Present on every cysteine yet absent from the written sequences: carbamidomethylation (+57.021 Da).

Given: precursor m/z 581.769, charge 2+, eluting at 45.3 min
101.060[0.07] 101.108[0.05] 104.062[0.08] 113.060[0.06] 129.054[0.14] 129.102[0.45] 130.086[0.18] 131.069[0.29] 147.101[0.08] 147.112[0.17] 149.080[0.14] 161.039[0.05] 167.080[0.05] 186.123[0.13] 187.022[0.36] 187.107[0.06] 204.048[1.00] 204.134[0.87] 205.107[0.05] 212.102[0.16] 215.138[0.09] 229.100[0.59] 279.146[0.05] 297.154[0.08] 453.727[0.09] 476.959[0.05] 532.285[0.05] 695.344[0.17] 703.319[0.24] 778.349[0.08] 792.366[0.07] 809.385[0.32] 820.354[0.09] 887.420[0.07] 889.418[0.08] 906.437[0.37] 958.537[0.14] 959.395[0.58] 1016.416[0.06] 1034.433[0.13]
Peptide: not identified
Measured neutral mass: 1161.523 Da

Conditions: The sample under study is from Homo sapiens. Conditions of this sample: material: cultured cells incubated with human plasma; treatment: human plasma and biotin (TurboID proximity labeling); extract: streptavidin pull-down of biotinylated proteins. Digestion: trypsin. The peptide ions were fragmented by HCD; the mass spectrometer was Q Exactive.